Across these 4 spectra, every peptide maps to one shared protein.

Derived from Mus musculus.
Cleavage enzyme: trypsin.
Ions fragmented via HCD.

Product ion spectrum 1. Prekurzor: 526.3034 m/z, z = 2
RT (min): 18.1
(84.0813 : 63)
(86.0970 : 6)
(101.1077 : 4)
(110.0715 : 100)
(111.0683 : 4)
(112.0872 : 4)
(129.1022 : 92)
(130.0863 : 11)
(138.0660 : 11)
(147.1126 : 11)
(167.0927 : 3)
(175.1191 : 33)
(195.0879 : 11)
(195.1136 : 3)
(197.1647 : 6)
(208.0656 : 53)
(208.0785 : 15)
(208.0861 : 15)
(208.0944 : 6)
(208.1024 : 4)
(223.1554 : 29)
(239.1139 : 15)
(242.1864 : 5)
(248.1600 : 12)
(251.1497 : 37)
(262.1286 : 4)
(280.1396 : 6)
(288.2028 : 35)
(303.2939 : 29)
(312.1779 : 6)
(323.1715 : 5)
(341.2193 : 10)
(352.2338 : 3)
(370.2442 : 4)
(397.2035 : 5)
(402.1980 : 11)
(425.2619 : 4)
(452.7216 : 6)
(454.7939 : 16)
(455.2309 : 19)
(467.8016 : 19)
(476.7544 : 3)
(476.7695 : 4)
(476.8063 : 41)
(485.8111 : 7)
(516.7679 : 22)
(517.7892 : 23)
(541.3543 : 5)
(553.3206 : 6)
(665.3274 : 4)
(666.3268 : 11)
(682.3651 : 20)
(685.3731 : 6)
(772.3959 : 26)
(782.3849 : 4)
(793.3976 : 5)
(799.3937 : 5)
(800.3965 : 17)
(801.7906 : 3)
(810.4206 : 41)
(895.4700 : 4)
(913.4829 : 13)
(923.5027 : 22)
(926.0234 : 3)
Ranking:
  KLQEQIHR - 0.99
Labelled peaks:
84.08 → imm. K-NH3
86.10 → imm. L/I
101.11 → a1
110.07 → imm. H
112.09 → imm. R-NH3
175.12 → y1
242.19 → b2
312.18 → y2
352.23 → b3-H2O
370.24 → b3
397.20 → y6-NH3^2+
425.26 → y3
517.79 → prec-NH3^2+
553.32 → y4
682.37 → y5
793.40 → y6-NH3
810.42 → y6
923.50 → y7

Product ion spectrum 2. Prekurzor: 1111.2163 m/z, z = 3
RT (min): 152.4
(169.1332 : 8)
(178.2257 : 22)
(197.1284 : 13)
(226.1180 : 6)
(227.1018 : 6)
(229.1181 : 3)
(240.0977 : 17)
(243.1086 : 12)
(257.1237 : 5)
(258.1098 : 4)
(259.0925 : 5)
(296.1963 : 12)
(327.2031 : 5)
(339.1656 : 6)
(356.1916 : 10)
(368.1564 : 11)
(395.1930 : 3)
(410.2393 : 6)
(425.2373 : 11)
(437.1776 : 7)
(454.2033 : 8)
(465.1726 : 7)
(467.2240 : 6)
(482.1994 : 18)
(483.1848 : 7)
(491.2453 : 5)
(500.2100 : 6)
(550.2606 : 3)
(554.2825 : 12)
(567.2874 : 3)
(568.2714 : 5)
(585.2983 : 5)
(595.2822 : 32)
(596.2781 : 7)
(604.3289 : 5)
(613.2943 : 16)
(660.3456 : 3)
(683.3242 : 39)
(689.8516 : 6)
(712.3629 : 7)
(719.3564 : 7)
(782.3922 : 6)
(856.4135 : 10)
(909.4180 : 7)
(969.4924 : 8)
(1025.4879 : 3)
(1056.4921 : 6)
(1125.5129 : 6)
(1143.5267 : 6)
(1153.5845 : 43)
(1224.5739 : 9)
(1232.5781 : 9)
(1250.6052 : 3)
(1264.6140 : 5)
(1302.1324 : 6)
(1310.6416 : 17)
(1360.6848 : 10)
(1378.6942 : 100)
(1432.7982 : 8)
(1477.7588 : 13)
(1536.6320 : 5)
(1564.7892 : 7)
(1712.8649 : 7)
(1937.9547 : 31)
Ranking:
  EQQNLVPVVEEEPEFSVPQPSLHDLTQDK - 0.99
Labelled peaks:
169.13 → internal VP-CO
197.13 → internal VP
226.12 → internal PQ
227.10 → internal EP
229.12 → internal VE
240.10 → b2-H2O
243.11 → internal QN
257.12 → internal QQ
258.11 → b2
259.09 → internal EE
296.20 → internal VPV
327.20 → internal NLV
356.19 → internal QNL
368.16 → b3-H2O
425.24 → internal PVVE
467.22 → internal HDLT
482.20 → b4-H2O
483.18 → b4-NH3
491.25 → y4
500.21 → b4
550.26 → internal PSLHD
554.28 → internal PVVEE
585.30 → a5
595.28 → b5-H2O
604.33 → y5
613.29 → b5
660.35 → internal PQPSLH
683.32 → internal PVVEEE
689.85 → y12^2+
712.36 → b6
719.36 → y6
856.41 → y7
969.49 → y8
1025.49 → y18-NH3^2+
1153.58 → y10
1264.61 → y11-NH3
1302.13 → y23-NH3^2+
1310.64 → y23^2+
1360.68 → y12-H2O
1378.69 → y12
1477.76 → y13
1564.79 → y14
1937.95 → y17

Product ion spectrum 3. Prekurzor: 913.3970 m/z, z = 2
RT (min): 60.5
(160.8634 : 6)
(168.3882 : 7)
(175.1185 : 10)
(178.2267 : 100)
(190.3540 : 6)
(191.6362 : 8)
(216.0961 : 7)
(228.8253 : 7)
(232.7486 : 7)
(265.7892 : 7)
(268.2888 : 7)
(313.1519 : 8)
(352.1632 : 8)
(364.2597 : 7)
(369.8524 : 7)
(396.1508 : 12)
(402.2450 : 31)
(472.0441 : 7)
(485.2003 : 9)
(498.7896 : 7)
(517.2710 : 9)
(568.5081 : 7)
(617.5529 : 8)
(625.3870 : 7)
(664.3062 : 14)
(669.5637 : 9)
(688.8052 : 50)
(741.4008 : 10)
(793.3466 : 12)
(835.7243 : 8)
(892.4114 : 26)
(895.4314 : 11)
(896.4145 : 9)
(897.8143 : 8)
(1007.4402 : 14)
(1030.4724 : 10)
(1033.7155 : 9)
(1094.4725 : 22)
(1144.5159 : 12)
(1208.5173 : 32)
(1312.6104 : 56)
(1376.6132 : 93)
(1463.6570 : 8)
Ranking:
  TSSSSPANSDVEM[+15.9949]DGIGR - 0.99
Labelled peaks:
175.12 → y1
402.25 → y4
485.20 → internal PANSD
517.27 → y5
664.31 → y6
688.81 → y13^2+
793.35 → y7
892.41 → y8
1007.44 → y9
1030.47 → y10-CH4SO
1094.47 → y10
1144.52 → y11-CH4SO
1208.52 → y11
1312.61 → y13-CH4SO
1376.61 → y13

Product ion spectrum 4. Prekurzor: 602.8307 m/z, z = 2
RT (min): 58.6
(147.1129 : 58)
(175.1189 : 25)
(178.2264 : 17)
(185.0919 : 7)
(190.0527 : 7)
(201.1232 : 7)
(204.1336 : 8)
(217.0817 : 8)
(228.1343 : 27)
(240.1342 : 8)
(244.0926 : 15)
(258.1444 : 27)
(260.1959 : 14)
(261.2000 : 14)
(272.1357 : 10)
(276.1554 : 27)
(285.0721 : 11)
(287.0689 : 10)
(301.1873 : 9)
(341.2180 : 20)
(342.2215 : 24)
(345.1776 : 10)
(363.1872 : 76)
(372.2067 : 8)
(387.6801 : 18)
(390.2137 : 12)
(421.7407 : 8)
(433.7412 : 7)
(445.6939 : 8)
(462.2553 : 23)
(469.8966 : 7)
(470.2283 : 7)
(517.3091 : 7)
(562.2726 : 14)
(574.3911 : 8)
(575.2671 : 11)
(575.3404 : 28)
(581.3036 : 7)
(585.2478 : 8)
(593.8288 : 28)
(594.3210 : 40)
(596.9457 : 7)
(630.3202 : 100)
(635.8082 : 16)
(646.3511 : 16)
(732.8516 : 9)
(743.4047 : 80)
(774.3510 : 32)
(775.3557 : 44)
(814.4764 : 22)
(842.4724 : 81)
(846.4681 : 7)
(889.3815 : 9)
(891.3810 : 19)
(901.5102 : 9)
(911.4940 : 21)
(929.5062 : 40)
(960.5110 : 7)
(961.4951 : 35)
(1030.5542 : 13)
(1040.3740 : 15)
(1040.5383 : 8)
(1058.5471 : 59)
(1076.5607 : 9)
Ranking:
  RLSASDIVSEK - 0.99
Labelled peaks:
147.11 → y1
201.12 → internal LS
217.08 → internal SE
258.14 → y2-H2O
276.16 → y2
345.18 → y3-H2O
363.19 → y3
372.21 → b7^2+
421.74 → b8^2+
462.26 → y4
575.34 → y5
593.83 → prec-H2O^2+
594.32 → prec-NH3^2+
630.32 → b6
743.40 → b7
814.48 → a8
842.47 → b8
901.51 → a9
911.49 → b9-H2O
929.51 → b9
1030.55 → a10
1040.54 → b10-H2O
1058.55 → b10

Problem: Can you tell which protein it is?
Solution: Zinc finger, C3H1-type containing (Zfc3h1, B2RT41).